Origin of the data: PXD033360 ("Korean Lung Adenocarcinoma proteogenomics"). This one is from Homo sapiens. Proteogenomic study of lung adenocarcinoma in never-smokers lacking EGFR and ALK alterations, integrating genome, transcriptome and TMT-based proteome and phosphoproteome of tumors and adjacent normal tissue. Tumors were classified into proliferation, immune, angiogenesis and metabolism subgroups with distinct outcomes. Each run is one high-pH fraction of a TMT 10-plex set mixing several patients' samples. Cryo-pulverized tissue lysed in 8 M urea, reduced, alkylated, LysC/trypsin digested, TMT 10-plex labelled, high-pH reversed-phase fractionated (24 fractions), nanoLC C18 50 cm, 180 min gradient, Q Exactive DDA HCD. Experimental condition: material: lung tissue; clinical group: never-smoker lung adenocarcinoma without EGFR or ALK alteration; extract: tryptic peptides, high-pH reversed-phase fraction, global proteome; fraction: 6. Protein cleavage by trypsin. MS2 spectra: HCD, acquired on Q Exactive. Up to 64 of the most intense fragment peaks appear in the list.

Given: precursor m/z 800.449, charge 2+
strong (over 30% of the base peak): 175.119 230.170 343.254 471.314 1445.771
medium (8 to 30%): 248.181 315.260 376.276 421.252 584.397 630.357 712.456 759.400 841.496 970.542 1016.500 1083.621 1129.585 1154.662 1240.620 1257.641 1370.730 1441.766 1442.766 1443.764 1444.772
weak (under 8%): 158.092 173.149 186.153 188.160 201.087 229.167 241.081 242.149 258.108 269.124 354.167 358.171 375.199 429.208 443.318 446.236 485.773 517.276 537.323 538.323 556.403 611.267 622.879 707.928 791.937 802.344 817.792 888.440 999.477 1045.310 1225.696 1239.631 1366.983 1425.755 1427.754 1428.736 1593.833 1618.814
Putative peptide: (tmt)-IQLQEELAAAER
Match confidence: 99%
Other contenders: none
Formula: C66[13C]4H119N18[15N]O23 | Explained intensity: 69% | Protein match: Myosin-9 (MYH9, P35579) | Residues: 1683-1694 | Neutral mass: 1598.883 Da | Termini: one end was not made by the enzyme | Order not shown by the fragments: A10-E11
Identified fragments:
y1-NH3: 158.092
y1: 175.119
int(AE): 201.087
cleaved tag: 230.170
int(QL): 242.149
int(QE): 258.108
a1: 315.260
b1: 343.254
y3-NH3: 358.171
y3: 375.199
y4-NH3: 429.208
a2: 443.318
y4: 446.236
b2: 471.314
y5: 517.276
a3: 556.403
b3: 584.397
y6: 630.357
b4: 712.456
y7: 759.400
p-NH3 2+: 791.937
b5: 841.496
y8: 888.440
b6: 970.542
y9-NH3: 999.477
y9: 1016.500
b7: 1083.621
y10: 1129.585
b8: 1154.662
b9: 1225.696
y11-H2O: 1239.631
y11-NH3: 1240.620
y11: 1257.641